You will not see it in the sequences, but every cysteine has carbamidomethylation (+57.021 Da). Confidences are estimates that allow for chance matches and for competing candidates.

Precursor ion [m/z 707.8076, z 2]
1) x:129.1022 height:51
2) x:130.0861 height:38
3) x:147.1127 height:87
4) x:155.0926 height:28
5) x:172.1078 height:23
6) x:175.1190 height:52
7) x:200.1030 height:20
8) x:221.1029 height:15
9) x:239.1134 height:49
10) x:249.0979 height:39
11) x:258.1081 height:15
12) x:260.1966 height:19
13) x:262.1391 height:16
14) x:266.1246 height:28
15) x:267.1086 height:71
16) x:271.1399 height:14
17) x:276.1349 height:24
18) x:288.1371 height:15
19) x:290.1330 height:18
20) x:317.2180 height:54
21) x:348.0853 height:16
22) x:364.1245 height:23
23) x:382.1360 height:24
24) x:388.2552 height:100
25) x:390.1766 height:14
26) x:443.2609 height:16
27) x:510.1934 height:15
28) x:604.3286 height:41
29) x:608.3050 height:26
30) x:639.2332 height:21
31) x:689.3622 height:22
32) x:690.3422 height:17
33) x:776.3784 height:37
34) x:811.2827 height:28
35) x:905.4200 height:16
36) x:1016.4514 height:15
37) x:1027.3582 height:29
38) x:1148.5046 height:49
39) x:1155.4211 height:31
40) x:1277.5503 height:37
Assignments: 147.1127 -> y1+ +K; 260.1966 -> y2+ +L; 317.2180 -> y3+ +G; 388.2552 -> y4+ +A; 604.3286 -> y6+ +TD; 776.3784 -> y8+ +GD; 905.4200 -> y9+ +E; 1148.5046 -> y11+ +DQ; 1277.5503 -> y12+ +Q[+0.9840]; 267.1086 -> b2+ +HQ[+0.9840]; 382.1360 -> b3+ +D; 510.1934 -> b4+ +Q; 639.2332 -> b5+ +E; 811.2827 -> b7+ +GD; 1027.3582 -> b9+ +TD; 1155.4211 -> b11+ +AG; 129.1022 -> y1-H2O+; 130.0861 -> y1-NH3+; 1016.4514 -> y10-NH3+; 249.0979 -> b2-H2O+; 364.1245 -> b3-H2O+; 239.1134 -> a2+; 258.1081 -> internal-QE
Suggested sequence: HQ[+0.9840]DQEGDTDAGLK
Probability correct: 0.99
Formula: C56H87N17O26; Mass error: -0.1 ppm; Neutral mass: 1413.601 Da

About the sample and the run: The sample derives from Homo sapiens. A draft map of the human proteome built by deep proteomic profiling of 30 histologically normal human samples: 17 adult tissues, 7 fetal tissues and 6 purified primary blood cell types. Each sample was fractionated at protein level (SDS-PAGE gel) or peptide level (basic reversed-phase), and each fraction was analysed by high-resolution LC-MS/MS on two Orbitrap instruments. Conditions of this sample: clinical group: histologically normal; time: fetal; material: brain; extract: basic reversed-phase peptide fractionation; method: basic reversed-phase fractionation, LTQ Orbitrap Elite; fraction: 19. The fragments were produced by HCD.